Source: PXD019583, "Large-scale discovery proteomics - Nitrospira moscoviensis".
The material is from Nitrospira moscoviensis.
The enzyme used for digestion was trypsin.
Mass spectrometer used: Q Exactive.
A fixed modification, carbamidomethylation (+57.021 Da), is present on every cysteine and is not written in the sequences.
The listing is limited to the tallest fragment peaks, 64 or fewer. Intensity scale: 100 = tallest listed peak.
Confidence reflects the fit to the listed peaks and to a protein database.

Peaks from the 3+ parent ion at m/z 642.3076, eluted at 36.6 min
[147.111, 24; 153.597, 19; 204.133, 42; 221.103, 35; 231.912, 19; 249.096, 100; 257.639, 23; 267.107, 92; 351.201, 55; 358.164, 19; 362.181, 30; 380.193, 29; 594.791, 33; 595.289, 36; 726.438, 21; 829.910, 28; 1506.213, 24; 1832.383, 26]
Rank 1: EHLIEDAREGTAHDFGK - 90%
Mods: none
Bonds covered: 6 of 16
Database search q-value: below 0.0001
Source protein: Glucose-1-phosphate adenylyltransferase (glgC1, A0A0K2GD78)
Protein positions: 208-224
Taxon: Nitrospira moscoviensis
Observed mass: 1923.901 Da
Peaks accounted for:
| m/z | ion |
|---|---|
| 147.11 | y1 |
| 204.13 | y2 |
| 249.10 | b2-H2O |
| 267.11 | b2 |
| 351.20 | y3 |
| 362.18 | b3-H2O |
| 380.19 | b3 |
| 594.79 | y11^2 |
| 595.29 | y11^2 13C |
| 829.91 | y15^2 |